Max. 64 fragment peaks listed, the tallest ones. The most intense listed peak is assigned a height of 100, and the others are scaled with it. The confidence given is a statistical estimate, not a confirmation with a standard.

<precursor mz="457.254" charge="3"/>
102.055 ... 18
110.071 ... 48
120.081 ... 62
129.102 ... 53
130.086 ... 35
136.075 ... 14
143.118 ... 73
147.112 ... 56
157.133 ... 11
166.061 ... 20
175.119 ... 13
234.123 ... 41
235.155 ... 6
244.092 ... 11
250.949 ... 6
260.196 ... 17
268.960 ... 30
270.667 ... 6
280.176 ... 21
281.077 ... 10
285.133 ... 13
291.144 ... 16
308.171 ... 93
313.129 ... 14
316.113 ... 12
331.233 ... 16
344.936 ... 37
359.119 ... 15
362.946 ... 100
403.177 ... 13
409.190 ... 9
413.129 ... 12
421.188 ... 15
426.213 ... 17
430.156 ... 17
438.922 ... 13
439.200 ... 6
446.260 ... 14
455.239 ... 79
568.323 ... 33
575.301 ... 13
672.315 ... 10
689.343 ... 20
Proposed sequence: (+57.02)-IHFLLNEDALK, weak; else IH(+57.02)FLLNEDALK, very weak
What each peak is for the first candidate: b2 = 308.171 | b3 = 455.239 | a1 = 143.118 | imm F = 120.081 | y1 = 147.112 | y1-H2O = 129.102 | imm H = 110.071 | y1-NH3 = 130.086 | b4 = 568.323 | a2 = 280.176 | y6 = 689.343 | imm E = 102.055 | internal NEDA = 430.156 | y2 = 260.196 | y3 = 331.233 | internal NED = 359.119 | y4 = 446.260 | y5 = 575.301 | internal HF = 285.133 | internal EDA = 316.113 | internal NE = 244.092 | y6-NH3 = 672.315

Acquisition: The biological source of the sample is Rattus norvegicus. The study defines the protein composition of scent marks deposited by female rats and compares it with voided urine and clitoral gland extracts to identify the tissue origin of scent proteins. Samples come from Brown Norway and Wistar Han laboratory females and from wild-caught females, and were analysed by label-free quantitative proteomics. Sample details: method: nanoLC-MS/MS, data-dependent acquisition, label-free. Peptides were generated by digestion with trypsin.